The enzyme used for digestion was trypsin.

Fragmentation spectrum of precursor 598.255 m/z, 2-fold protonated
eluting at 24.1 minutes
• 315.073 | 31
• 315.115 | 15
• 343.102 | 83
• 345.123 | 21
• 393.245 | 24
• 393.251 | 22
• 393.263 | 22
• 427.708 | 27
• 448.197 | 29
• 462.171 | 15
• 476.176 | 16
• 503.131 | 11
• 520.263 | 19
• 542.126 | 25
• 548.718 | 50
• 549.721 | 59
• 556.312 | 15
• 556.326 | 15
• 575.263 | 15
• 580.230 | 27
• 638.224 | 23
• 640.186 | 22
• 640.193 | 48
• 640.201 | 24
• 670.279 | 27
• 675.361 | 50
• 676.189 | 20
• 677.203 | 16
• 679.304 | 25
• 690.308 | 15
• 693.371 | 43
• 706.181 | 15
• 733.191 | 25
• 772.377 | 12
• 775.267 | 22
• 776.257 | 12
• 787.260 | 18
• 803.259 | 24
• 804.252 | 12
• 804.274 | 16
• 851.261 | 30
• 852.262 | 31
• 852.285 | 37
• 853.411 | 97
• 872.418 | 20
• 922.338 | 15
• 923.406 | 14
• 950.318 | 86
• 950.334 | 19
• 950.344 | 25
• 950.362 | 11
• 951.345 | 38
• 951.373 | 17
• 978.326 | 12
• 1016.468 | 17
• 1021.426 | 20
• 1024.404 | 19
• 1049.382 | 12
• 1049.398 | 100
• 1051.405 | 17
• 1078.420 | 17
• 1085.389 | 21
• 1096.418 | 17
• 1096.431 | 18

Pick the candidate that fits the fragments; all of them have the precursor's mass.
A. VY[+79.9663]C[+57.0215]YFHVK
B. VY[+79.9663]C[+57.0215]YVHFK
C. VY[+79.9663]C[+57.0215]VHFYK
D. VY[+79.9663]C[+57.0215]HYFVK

The answer is VY[+79.9663]C[+57.0215]HYFVK, option D. The b and y ion matches total 8 for A, 7 for B, 7 for C and 12 for D.

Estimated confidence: 0.99
Assigned peaks: 315.115 is a_2 | 343.102 is b_2 | 393.251 is y_3 | 448.197 is int(HYF) | 503.131 is b_3 | 548.718 is y_7^2 | 556.312 is y_4 | 640.193 is b_4 | 693.371 is y_5 | 775.267 is a_5 | 803.259 is b_5 | 853.411 is y_6 | 950.334 is b_6 | 1049.398 is b_7 | 1096.431 is y_7